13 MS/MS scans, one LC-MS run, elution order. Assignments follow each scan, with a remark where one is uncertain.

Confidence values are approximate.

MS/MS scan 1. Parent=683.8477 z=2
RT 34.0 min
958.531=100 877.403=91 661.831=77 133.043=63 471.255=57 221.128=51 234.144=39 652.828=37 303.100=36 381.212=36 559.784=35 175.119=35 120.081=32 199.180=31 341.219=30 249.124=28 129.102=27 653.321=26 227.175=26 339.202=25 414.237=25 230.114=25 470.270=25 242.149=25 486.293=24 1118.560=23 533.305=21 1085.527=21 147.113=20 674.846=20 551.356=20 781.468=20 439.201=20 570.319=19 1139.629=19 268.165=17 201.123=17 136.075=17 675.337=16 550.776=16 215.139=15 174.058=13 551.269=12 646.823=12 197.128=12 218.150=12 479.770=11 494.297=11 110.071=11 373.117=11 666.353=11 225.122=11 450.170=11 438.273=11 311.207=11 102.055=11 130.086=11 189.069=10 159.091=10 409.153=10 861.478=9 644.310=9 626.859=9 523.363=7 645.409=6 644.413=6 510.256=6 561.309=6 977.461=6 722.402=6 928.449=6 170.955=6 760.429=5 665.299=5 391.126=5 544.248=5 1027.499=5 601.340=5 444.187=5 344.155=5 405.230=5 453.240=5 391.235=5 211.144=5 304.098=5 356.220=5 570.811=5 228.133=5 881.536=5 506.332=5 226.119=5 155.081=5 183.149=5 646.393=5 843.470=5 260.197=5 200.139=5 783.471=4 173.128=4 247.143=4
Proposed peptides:
#1 TFC[+57.0215]PTNLGTTVR - 90%
Ions assigned:
m/z 120.081: immonium F
m/z 133.043: immonium C(cam)
m/z 175.119: y1
m/z 221.128: a2
m/z 249.124: b2
m/z 409.153: b3
m/z 471.255: y9-NH3++
m/z 479.770: y9++
m/z 533.305: y5
m/z 550.776: y10-H2O++
m/z 551.269: y10-NH3++
m/z 559.784: y10++
m/z 646.393: y6
m/z 760.429: y7
m/z 843.470: y8-H2O
m/z 861.478: y8
m/z 958.531: y9
m/z 1118.560: y10

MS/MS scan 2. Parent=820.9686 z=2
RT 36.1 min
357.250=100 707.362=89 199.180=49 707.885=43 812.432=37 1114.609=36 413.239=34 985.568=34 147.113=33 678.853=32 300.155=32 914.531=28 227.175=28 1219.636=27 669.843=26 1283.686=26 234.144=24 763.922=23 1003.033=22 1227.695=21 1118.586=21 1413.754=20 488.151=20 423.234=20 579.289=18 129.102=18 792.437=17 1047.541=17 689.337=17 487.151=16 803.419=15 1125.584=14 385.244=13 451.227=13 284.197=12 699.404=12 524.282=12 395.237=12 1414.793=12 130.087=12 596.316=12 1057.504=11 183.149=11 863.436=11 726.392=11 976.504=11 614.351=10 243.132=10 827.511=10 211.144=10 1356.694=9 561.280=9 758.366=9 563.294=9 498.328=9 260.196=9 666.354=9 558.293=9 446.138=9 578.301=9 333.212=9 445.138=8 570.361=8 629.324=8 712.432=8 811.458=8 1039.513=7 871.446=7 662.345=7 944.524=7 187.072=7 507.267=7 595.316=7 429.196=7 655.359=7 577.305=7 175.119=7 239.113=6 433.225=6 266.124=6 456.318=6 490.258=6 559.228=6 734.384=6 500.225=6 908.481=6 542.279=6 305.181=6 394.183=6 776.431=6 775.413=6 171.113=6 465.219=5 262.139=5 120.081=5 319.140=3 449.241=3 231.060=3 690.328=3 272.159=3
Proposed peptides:
#1 LLGELEASKENVPIK at M+1 - 99%
Ions assigned:
m/z 129.102: y1-H2O
m/z 130.087: y1-NH3
m/z 147.113: y1
m/z 199.180: a2
m/z 227.175: b2
m/z 260.196: y2
m/z 284.197: b3
m/z 300.155: internal-LGE
m/z 357.250: y3
m/z 385.244: a4
m/z 413.239: b4
m/z 429.196: internal-GELE
m/z 456.318: y4
m/z 570.361: y5
m/z 614.351: y11++
m/z 699.404: y6
m/z 763.922: y14++
m/z 811.458: precursor-H2O++
m/z 914.531: y8
m/z 985.568: y9
m/z 1114.609: y10
m/z 1227.695: y11
m/z 1283.686: b12
m/z 1413.754: y13

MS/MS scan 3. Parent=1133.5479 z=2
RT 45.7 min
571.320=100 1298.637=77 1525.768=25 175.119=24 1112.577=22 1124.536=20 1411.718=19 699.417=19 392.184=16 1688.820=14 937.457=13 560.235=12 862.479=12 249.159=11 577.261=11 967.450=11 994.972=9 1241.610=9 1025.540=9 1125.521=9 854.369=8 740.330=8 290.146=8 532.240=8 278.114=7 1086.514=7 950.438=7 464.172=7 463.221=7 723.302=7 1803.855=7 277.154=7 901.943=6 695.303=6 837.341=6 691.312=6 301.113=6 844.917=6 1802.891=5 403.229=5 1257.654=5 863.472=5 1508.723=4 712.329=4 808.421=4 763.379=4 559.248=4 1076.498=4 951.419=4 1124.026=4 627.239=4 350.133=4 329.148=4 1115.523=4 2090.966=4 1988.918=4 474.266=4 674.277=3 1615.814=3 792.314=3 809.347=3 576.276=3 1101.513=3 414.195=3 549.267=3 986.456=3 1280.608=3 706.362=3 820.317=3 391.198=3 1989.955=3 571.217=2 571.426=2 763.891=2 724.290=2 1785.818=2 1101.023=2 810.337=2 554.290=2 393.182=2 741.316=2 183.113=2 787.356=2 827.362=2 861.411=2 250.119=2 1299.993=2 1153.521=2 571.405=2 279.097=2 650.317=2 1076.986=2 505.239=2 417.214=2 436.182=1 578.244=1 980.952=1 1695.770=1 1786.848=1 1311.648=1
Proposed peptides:
#1 LYDANYNIGESYYKPALDR at M+1 - 99%
Ions assigned:
m/z 175.119: y1
m/z 249.159: a2
m/z 250.119: internal-NY-CO
m/z 277.154: b2
m/z 278.114: internal-NY
m/z 279.097: internal-YD
m/z 290.146: y2
m/z 301.113: internal-DAN
m/z 350.133: internal-YDA
m/z 391.198: internal-YNI
m/z 392.184: b3
m/z 403.229: y3
m/z 414.195: internal-NIGE
m/z 463.221: b4
m/z 474.266: y4
m/z 505.239: internal-NYNI
m/z 549.267: a5
m/z 554.290: y5-NH3
m/z 559.248: b5-H2O
m/z 560.235: b5-NH3
m/z 571.320: y5
m/z 577.261: b5
m/z 699.417: y6
m/z 706.362: y12++
m/z 712.329: a6
m/z 723.302: b6-NH3
m/z 740.330: b6
m/z 763.379: y13++
m/z 837.341: b7-NH3
m/z 844.917: y14++
m/z 854.369: b7
m/z 862.479: y7
m/z 901.943: y15++
m/z 937.457: y16++
m/z 950.438: b8-NH3
m/z 967.450: b8
m/z 986.456: y17-NH3++
m/z 994.972: y17++
m/z 1025.540: y8
m/z 1076.498: y18++
m/z 1112.577: y9
m/z 1124.026: precursor-H2O++
m/z 1124.536: precursor-NH3++
m/z 1125.521: a10
m/z 1153.521: b10
m/z 1241.610: y10
m/z 1280.608: y11-H2O
m/z 1298.637: y11
m/z 1411.718: y12
m/z 1508.723: y13-NH3
m/z 1525.768: y13
m/z 1688.820: y14
m/z 1785.818: y15-NH3
m/z 1802.891: y15
m/z 1988.918: y17
m/z 2090.966: b18

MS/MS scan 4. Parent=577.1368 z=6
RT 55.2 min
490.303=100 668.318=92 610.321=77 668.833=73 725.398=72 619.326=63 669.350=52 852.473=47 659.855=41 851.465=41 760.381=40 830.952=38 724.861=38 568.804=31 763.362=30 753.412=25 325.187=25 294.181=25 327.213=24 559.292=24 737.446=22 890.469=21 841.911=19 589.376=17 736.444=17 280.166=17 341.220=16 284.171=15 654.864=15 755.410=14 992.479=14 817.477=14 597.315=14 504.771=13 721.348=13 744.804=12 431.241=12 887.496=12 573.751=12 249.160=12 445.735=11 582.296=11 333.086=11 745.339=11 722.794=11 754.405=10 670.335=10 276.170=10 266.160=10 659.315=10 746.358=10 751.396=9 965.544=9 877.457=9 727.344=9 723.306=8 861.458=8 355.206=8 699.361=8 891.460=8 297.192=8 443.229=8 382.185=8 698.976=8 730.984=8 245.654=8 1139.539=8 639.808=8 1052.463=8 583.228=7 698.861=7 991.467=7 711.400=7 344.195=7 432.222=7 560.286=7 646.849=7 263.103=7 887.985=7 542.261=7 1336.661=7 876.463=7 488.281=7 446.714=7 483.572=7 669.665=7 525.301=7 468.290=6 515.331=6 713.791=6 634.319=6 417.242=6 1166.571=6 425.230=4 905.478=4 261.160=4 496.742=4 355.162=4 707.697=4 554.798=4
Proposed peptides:
#1 GRIPVNSHFQTVLPNIYAIGDC[+57.0215]IHGPMLAHK at M+2 - 98%
Ions assigned:
m/z 266.160: y2-H2O
m/z 284.171: y2
m/z 325.187: internal-LPN
m/z 327.213: b3
m/z 333.086: internal-GDC[+57.0215]
m/z 355.206: y3
m/z 431.241: b8++
m/z 445.735: y8++
m/z 468.290: y4
m/z 483.572: y13+++
m/z 504.771: b9++
m/z 559.292: internal-PNIYA
m/z 560.286: b10-NH3++
m/z 568.804: b10++
m/z 582.296: y10++
m/z 610.321: b11-H2O++
m/z 619.326: b11++
m/z 639.808: y11++
m/z 659.315: y12-H2O++
m/z 659.855: b12-H2O++
m/z 668.318: y12++
m/z 669.665: y18+++
m/z 724.861: y13++
m/z 725.398: b13++
m/z 753.412: y7
m/z 760.381: y14++
m/z 830.952: b15++
m/z 841.911: y15++
m/z 861.458: b8
m/z 887.496: b16++
m/z 890.469: y8

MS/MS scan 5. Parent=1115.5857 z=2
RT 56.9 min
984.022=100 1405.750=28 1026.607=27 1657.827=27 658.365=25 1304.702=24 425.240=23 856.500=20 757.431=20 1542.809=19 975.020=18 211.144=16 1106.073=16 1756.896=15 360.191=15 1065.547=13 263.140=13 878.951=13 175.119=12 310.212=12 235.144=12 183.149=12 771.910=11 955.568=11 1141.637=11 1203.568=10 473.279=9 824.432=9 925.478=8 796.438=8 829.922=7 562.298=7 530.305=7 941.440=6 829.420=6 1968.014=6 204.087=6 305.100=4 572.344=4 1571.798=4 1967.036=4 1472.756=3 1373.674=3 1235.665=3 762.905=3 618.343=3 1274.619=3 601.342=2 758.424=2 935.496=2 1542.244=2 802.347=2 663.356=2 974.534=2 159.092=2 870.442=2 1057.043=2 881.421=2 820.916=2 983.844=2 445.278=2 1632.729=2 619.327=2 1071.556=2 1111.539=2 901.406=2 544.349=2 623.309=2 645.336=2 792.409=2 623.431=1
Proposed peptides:
#1 VYPIVDHTYDAVVVGAGGAGLR at M+1 - 99%
Ions assigned:
m/z 175.119: y1
m/z 183.149: internal-PI-CO
m/z 211.144: internal-PI
m/z 235.144: a2
m/z 263.140: b2
m/z 310.212: internal-PIV
m/z 360.191: b3
m/z 425.240: internal-PIVD
m/z 445.278: a4
m/z 473.279: b4
m/z 530.305: y6
m/z 544.349: a5
m/z 562.298: internal-PIVDH
m/z 572.344: b5
m/z 601.342: y7
m/z 658.365: y8
m/z 757.431: y9
m/z 762.905: y16-H2O++
m/z 771.910: y16++
m/z 796.438: a7
m/z 820.916: y17-NH3++
m/z 824.432: b7
m/z 829.420: y17++
m/z 829.922: y17++ 13C
m/z 856.500: y10
m/z 870.442: y18-NH3++
m/z 878.951: b17++
m/z 925.478: b8
m/z 935.496: y19++
m/z 955.568: y11
m/z 975.020: y20-H2O++
m/z 984.022: y20++
m/z 1026.607: y12
m/z 1057.043: y21-NH3++
m/z 1065.547: y21++
m/z 1106.073: precursor-H2O++
m/z 1141.637: y13
m/z 1203.568: b10
m/z 1274.619: b11
m/z 1304.702: y14
m/z 1373.674: b12
m/z 1405.750: y15
m/z 1472.756: b13
m/z 1542.809: y16
m/z 1571.798: b14
m/z 1657.827: y17
m/z 1756.896: b17
m/z 1967.036: y20

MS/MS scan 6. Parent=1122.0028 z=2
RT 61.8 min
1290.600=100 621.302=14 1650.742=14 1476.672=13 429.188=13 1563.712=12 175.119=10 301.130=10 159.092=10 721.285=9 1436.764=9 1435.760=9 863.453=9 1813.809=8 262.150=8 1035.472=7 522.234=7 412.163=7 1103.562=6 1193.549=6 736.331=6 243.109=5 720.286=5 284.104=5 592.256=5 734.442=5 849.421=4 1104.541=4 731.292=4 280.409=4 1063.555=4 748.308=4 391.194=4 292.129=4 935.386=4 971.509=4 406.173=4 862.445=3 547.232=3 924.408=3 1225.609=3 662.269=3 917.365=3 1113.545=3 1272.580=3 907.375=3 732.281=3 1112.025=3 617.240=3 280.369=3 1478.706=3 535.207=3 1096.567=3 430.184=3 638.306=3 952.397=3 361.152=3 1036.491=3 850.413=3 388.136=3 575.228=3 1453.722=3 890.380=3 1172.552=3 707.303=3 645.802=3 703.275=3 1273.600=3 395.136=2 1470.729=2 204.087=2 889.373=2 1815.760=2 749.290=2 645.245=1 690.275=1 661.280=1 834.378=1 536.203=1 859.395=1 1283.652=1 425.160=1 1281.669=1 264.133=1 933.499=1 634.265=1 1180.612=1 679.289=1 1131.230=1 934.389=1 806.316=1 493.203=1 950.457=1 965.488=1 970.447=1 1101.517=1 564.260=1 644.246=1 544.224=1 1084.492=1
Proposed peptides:
#1 WNQYSSWPASGEIDVMESR at M+1 - 99%
Ions assigned:
m/z 159.092: immonium W
m/z 175.119: y1
m/z 243.109: internal-NQ
m/z 262.150: y2
m/z 264.133: internal-QY-CO
m/z 284.104: b2-NH3
m/z 292.129: internal-QY
m/z 301.130: b2
m/z 361.152: internal-SSW
m/z 391.194: y3
m/z 406.173: internal-NQY
m/z 412.163: b3-NH3
m/z 429.188: b3
m/z 493.203: internal-NQYS
m/z 522.234: y4
m/z 564.260: a4
m/z 575.228: b4-NH3
m/z 592.256: b4
m/z 621.302: y5
m/z 645.802: y12++
m/z 661.280: b5-H2O
m/z 679.289: b5
m/z 736.331: y6
m/z 748.308: b6-H2O
m/z 749.290: b6-NH3
m/z 849.421: y7
m/z 934.389: b7-H2O
m/z 935.386: b7-H2O 13C
m/z 952.397: b7
m/z 1035.472: y9
m/z 1193.549: y11
m/z 1272.580: y12-H2O
m/z 1290.600: y12
m/z 1476.672: y13
m/z 1563.712: y14
m/z 1650.742: y15
m/z 1813.809: y16

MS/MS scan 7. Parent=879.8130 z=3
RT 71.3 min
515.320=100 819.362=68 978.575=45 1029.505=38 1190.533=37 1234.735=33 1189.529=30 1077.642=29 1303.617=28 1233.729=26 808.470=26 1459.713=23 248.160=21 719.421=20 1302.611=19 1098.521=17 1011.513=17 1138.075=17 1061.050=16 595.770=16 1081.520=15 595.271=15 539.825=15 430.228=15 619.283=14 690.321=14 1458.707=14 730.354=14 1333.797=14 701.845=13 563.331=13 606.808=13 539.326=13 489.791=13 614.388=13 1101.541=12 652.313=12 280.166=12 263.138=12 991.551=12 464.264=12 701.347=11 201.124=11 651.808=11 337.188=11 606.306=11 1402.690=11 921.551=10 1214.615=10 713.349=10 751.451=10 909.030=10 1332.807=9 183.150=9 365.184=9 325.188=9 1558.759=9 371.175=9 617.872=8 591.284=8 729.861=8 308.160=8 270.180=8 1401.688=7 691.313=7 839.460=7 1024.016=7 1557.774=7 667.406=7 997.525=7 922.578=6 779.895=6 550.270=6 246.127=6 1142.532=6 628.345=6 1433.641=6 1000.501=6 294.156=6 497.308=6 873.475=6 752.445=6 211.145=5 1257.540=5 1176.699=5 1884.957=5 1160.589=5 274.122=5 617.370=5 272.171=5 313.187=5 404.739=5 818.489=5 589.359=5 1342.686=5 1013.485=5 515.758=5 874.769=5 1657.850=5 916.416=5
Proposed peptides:
#1 IGQVGLGIALVGGVVNSALYNVDGGHR at M+2 - 35%
Ions assigned:
m/z 515.758: y9++
m/z 651.808: y12++
m/z 652.313: y12++ 13C
m/z 701.347: y13++
m/z 701.845: y13++ 13C
m/z 873.475: precursor-NH3+++
m/z 922.578: b10
m/z 997.525: y20-NH3++
m/z 1013.485: y9-NH3
m/z 1101.541: y10
m/z 1234.735: b14
m/z 1302.611: y12
m/z 1303.617: y12 13C
m/z 1333.797: b15
m/z 1401.688: y13
m/z 1402.690: y13 13C
m/z 1557.774: y15

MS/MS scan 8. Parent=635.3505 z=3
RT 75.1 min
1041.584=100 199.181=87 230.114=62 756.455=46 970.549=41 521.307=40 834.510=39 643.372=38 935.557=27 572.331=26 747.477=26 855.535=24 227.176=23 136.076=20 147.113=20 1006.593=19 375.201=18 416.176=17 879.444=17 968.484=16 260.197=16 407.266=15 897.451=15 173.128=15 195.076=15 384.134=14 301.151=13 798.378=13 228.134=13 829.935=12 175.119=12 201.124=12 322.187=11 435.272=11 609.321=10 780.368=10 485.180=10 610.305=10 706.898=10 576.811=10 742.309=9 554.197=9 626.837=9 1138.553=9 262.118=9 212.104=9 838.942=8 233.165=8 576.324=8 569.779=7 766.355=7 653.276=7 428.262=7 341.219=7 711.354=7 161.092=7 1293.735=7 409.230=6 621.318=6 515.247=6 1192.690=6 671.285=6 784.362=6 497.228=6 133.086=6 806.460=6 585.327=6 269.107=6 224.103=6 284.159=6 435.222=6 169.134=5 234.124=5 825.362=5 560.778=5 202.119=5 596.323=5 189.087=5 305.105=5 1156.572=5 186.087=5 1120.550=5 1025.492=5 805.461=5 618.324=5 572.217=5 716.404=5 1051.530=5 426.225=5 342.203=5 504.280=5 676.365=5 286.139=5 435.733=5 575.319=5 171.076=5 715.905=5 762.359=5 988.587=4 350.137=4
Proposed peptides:
#1 LIDMHTSVATSLLNFIK at M+1 - 99%
Ions assigned:
m/z 147.113: y1
m/z 199.181: a2
m/z 227.176: b2
m/z 260.197: y2
m/z 341.219: internal-LLN
m/z 342.203: b3
m/z 375.201: internal-LNF
m/z 384.134: internal-DMH
m/z 407.266: y3
m/z 485.180: internal-DMHT
m/z 504.280: y4-NH3
m/z 521.307: y4
m/z 569.779: b11-H2O++
m/z 610.305: b5
m/z 706.898: y13-H2O++
m/z 711.354: b6
m/z 715.905: y13++
m/z 716.404: y13++ 13C
m/z 747.477: y6
m/z 780.368: b7-H2O
m/z 798.378: b7
m/z 829.935: y15-H2O++
m/z 834.510: y7
m/z 838.942: y15++
m/z 879.444: b8-H2O
m/z 897.451: b8
m/z 935.557: y8
m/z 968.484: b9
m/z 988.587: y9-H2O
m/z 1006.593: y9
m/z 1051.530: b10-H2O
m/z 1138.553: b11-H2O
m/z 1156.572: b11
m/z 1192.690: y11
m/z 1293.735: y12

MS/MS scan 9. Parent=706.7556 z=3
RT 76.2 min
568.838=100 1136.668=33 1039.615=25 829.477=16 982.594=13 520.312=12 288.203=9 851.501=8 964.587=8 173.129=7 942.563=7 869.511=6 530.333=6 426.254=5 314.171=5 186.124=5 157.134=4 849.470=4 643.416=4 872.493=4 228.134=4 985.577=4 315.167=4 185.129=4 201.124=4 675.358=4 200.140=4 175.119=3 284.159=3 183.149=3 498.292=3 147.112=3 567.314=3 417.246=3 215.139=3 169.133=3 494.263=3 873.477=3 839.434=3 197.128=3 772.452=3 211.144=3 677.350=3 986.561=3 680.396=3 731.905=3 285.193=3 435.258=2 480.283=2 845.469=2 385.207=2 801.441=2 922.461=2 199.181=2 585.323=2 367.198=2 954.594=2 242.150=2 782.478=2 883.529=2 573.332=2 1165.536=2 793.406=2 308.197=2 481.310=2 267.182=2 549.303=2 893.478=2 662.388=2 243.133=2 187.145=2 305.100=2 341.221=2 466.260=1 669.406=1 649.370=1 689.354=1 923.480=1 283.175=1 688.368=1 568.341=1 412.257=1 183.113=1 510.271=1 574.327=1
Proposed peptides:
#1 GKVPVSTISIPPLGEILELR - 99%
Ions assigned:
m/z 169.133: internal-VP-CO
m/z 173.129: internal-IS-CO
m/z 175.119: y1
m/z 183.113: b4-NH3++
m/z 183.149: internal-IP-CO
m/z 186.124: b2
m/z 187.145: internal-TI-CO
m/z 197.128: internal-VP
m/z 201.124: internal-IS
m/z 211.144: internal-IP
m/z 215.139: internal-TI
m/z 243.133: internal-EI
m/z 267.182: b3-H2O
m/z 284.159: internal-PVS
m/z 285.193: b3
m/z 288.203: y2
m/z 308.197: internal-IPP
m/z 385.207: internal-PVST
m/z 417.246: y3
m/z 426.254: b9-H2O++
m/z 435.258: b9++
m/z 481.310: b5
m/z 494.263: internal-PPLGE
m/z 498.292: internal-PVSTI
m/z 520.312: y9++
m/z 530.333: y4
m/z 568.341: b6
m/z 568.838: y10++
m/z 585.323: internal-PVSTIS
m/z 643.416: y5
m/z 772.452: y6
m/z 782.478: b8
m/z 829.477: y7
m/z 869.511: b9
m/z 942.563: y8
m/z 954.594: a10
m/z 964.587: b10-H2O
m/z 982.594: b10
m/z 1039.615: y9
m/z 1136.668: y10

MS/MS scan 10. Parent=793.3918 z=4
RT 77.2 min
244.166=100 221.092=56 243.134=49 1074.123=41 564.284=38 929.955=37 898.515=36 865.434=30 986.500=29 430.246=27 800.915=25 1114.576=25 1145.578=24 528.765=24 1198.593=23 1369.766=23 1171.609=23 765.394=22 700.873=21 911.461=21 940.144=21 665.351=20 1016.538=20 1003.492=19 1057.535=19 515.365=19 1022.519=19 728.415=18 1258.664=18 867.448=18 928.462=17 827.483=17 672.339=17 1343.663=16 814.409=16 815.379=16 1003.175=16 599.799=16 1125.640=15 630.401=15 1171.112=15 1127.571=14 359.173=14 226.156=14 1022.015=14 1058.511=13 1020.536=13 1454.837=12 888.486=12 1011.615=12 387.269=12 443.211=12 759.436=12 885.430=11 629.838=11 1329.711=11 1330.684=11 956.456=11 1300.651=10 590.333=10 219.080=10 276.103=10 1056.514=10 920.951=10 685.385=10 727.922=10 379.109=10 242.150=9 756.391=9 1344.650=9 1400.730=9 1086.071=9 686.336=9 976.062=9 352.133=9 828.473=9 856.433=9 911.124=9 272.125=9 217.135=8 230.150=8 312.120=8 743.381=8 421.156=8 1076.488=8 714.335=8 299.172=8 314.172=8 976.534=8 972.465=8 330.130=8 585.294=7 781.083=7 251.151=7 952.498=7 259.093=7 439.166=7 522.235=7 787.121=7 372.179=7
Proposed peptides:
#1 YGMSMC[+57.0215]VLGMHEEFKPFNIAVNALWPK at M+1 - 90%
Ions assigned:
m/z 221.092: b2
m/z 226.156: y2-H2O
m/z 244.166: y2
m/z 276.103: internal-GMS
m/z 299.172: y5-NH3++
m/z 352.133: b3
m/z 359.173: internal-PFN
m/z 379.109: internal-SMC[+57.0215]
m/z 421.156: b4-H2O
m/z 430.246: y3
m/z 439.166: b4
m/z 685.385: y12++
m/z 728.415: y6
m/z 743.381: y19+++
m/z 781.083: y20+++
m/z 827.483: y7
m/z 867.448: y22+++
m/z 898.515: y8
m/z 911.124: y23+++
m/z 911.461: y23+++ 13C
m/z 940.144: y24+++
m/z 1011.615: y9
m/z 1020.536: y17++
m/z 1086.071: y18++
m/z 1114.576: y19++
m/z 1125.640: y10
m/z 1171.112: y20++
m/z 1171.609: y20++ 13C
m/z 1300.651: y22++
m/z 1369.766: y12

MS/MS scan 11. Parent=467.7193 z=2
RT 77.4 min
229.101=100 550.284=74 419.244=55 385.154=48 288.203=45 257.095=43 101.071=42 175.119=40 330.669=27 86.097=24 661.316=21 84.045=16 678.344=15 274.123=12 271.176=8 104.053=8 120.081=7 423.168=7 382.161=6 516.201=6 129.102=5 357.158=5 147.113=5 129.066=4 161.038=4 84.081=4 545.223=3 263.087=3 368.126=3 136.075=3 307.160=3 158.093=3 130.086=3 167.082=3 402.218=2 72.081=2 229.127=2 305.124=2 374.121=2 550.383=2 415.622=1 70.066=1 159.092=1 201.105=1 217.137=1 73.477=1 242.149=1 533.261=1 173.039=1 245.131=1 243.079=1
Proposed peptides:
#1 C[+57.0215]LQ[-17.0265]MMLR - 40%
Ions assigned:
m/z 86.097: immonium L/I
m/z 104.053: immonium M
m/z 158.093: y1-NH3
m/z 175.119: y1
m/z 217.137: internal-ML-CO
m/z 243.079: internal-Q[-17.0265]M
m/z 245.131: internal-ML
m/z 263.087: internal-MM
m/z 271.176: y2-NH3
m/z 274.123: b2
m/z 288.203: y2
m/z 357.158: a3
m/z 368.126: b3-NH3
m/z 374.121: internal-Q[-17.0265]MM
m/z 385.154: b3
m/z 402.218: y3-NH3
m/z 419.244: y3
m/z 533.261: y4-NH3
m/z 550.284: y4
m/z 661.316: y5

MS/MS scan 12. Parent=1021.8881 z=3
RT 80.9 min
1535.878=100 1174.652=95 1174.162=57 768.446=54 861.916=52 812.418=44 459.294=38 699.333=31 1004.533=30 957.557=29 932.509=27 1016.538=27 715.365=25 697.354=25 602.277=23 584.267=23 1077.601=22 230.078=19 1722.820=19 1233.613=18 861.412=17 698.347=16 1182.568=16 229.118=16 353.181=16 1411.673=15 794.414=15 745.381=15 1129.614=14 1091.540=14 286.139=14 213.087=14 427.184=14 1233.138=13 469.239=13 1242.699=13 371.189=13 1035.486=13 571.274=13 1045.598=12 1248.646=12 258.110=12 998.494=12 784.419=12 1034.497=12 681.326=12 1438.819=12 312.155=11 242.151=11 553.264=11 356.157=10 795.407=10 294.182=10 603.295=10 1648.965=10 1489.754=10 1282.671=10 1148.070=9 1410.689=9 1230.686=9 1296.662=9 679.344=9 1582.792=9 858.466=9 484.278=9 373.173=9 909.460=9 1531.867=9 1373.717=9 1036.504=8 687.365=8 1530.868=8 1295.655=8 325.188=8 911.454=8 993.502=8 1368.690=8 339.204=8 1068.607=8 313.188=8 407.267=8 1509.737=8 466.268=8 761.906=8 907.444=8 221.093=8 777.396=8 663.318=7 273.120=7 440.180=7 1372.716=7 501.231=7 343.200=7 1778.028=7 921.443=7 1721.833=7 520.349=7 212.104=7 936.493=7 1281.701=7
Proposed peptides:
#1 DIGSQTLPDGSTIQLPPVLLGTLGNDPSKK at M+2 - 95%
Ions assigned:
m/z 229.118: b2
m/z 273.120: internal-GSQ
m/z 286.139: b3
m/z 294.182: internal-PPV
m/z 313.188: internal-PSK
m/z 325.188: internal-QTL-H2O
m/z 339.204: internal-QLP
m/z 343.200: internal-QTL
m/z 373.173: b4
m/z 407.267: internal-LPPV
m/z 459.294: y4
m/z 501.231: b5
m/z 520.349: internal-PPVLL
m/z 571.274: internal-PDGSTI
m/z 584.267: b6-H2O
m/z 602.277: b6
m/z 687.365: a7
m/z 697.354: b7-H2O
m/z 698.347: b7-NH3
m/z 715.365: b7
m/z 745.381: y7
m/z 768.446: y15++
m/z 784.419: a8
m/z 794.414: b8-H2O
m/z 812.418: b8
m/z 858.466: y8
m/z 1016.538: y10
m/z 1129.614: y11
m/z 1174.162: y23++
m/z 1230.686: y24++
m/z 1242.699: y12
m/z 1438.819: y14
m/z 1509.737: b15-NH3
m/z 1535.878: y15
m/z 1648.965: y16

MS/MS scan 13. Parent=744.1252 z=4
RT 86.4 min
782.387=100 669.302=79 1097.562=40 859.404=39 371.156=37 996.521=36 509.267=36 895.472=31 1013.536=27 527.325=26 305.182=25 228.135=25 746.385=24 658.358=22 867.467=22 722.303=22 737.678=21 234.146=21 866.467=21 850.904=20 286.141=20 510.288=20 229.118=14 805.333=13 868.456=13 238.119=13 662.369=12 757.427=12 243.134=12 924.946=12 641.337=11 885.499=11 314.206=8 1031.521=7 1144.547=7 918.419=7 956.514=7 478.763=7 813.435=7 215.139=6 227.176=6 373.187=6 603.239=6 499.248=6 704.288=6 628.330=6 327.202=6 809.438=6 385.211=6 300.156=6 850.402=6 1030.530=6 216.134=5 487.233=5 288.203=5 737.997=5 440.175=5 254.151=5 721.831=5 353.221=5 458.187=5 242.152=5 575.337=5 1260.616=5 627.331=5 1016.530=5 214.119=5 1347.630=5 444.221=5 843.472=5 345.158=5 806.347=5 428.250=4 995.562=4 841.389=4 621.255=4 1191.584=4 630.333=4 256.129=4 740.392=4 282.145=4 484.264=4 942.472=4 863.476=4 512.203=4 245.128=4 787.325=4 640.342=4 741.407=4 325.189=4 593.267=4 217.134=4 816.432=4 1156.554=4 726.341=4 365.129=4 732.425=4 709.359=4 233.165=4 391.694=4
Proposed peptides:
#1 SIINVMVQAGLEPSADSYTTLLC[+57.0215]GFASK at M+1 - 99%
Ions assigned:
m/z 214.119: internal-NV
m/z 215.139: internal-TL
m/z 216.134: y2-H2O
m/z 227.176: internal-II
m/z 228.135: internal-IN
m/z 234.146: y2
m/z 238.119: internal-PSA-H2O
m/z 242.152: internal-AGL
m/z 243.134: internal-LE
m/z 256.129: internal-PSA
m/z 282.145: internal-GLE-H2O
m/z 300.156: internal-GLE
m/z 305.182: y3
m/z 314.206: b3
m/z 327.202: internal-INV
m/z 345.158: internal-NVM
m/z 365.129: internal-C[+57.0215]GF
m/z 371.156: internal-PSAD
m/z 391.694: y7++
m/z 428.250: b4
m/z 458.187: internal-PSADS
m/z 509.267: y5
m/z 510.288: b5-NH3
m/z 527.325: b5
m/z 621.255: internal-PSADSY
m/z 640.342: b6-H2O
m/z 641.337: b6-NH3
m/z 658.358: b6
m/z 669.302: y6
m/z 740.392: b7-NH3
m/z 757.427: b7
m/z 782.387: y7
m/z 850.402: y16-H2O++
m/z 850.904: y16-NH3++
m/z 859.404: y16++
m/z 867.467: b8-H2O
m/z 868.456: b8-NH3
m/z 885.499: b8
m/z 895.472: y8
m/z 956.514: b9
m/z 996.521: y9
m/z 1013.536: b10
m/z 1097.562: y10
m/z 1260.616: y11

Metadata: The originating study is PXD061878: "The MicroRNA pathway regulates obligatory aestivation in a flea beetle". Species: Psylliodes chrysocephalus. The sample: material: whole body, adult females (pool of 4). The peptides result from digestion with trypsin. Instrument: Q Exactive; fragmentation: HCD.